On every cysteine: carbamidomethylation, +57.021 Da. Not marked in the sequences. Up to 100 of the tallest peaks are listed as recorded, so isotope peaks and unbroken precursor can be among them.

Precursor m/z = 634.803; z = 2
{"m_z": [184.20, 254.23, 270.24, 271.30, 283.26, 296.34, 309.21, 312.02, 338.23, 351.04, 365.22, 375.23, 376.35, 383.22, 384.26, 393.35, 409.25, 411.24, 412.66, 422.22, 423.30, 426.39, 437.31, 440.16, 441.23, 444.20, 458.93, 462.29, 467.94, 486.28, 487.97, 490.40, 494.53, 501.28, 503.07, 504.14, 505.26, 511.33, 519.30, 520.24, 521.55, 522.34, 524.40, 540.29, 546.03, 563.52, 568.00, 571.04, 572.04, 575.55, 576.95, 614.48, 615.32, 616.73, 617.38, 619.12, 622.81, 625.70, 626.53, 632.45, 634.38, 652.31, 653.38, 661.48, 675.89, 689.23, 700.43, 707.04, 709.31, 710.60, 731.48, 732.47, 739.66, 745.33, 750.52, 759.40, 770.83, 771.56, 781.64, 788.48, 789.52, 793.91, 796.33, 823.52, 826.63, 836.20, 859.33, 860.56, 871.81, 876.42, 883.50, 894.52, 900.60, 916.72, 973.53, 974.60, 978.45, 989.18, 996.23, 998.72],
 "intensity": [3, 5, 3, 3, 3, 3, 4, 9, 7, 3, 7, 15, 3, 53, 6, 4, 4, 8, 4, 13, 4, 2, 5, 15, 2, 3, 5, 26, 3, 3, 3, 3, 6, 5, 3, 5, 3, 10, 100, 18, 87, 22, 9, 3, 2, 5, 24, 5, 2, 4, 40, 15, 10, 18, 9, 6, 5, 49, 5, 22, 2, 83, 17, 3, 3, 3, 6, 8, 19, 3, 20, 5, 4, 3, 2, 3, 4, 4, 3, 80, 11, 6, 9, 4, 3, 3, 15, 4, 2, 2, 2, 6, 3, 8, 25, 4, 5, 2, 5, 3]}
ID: AGS(+79.97)GGAGVLGSSLR
Posterior probability: 0.99
Modified residues: phosphorylation on S3
Formula: C48H86N17O21P
Calculated monoisotopic mass: 1267.5922 Da
Bond coverage: 7 of 13
Precursor neutral mass: 1267.591 Da
Matched peaks:
y2-H2O 270.24
b5-H3PO4 312.02
y3 375.23
y3 iso1 376.35
b6-H3PO4 383.22
b6-H3PO4 iso1 384.26
b7-H3PO4 440.16
b7-H3PO4 iso1 441.23
y4 462.29
y5-H2O 501.28
y5 519.30
y5 iso1 520.24
precursor-H2O++ 625.70
y6 632.45
b9-H3PO4 652.31
b9-H3PO4 iso1 653.38
b10-H3PO4 709.31
y7 731.48
y8 788.48
y8 iso1 789.52
b11-H3PO4 796.33
b11-H2O 876.42
b12-H3PO4 883.50
y11 973.53
y11 iso1 974.60

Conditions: Sample details: organism: Chlamydomonas reinhardtii; material: cells; genotype: tar1-1 mutant; medium: photoautotrophic, nitrogen-deficient, air with 5% CO2. The sample was digested using trypsin. Instrument used: LTQ Orbitrap. Fragment masses are of low resolution, good to about 0.5 m/z.